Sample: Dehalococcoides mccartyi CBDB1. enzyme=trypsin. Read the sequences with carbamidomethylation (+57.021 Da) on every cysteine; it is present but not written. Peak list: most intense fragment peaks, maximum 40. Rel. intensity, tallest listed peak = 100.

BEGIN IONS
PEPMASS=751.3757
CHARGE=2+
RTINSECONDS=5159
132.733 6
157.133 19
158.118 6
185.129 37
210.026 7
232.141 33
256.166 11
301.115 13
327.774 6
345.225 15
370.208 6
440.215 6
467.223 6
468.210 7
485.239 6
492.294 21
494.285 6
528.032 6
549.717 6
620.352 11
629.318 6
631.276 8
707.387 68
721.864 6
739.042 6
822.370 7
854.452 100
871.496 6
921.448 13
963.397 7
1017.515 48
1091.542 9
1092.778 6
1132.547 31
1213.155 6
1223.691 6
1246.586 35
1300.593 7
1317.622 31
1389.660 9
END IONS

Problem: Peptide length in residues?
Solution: Residue count: 13.

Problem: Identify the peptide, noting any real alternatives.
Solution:
#1 LAANDYFSQFIGR (0.99)

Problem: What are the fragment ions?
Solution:
m/z 854.452: y7+
m/z 707.387: y6+
m/z 1017.515: y8+
m/z 185.129: b2+
m/z 1246.586: y10+
m/z 232.141: y2+
m/z 1132.547: y9+
m/z 1317.622: y11+
m/z 492.294: y4+
m/z 157.133: a2+
m/z 345.225: y3+
m/z 301.115: AND internal
m/z 620.352: y5+
m/z 256.166: b3+
m/z 631.276: b6-NH3+
m/z 1300.593: y11-NH3+
m/z 468.210: b5-NH3+
m/z 370.208: b4+
m/z 485.239: b5+
m/z 467.223: b5-H2O+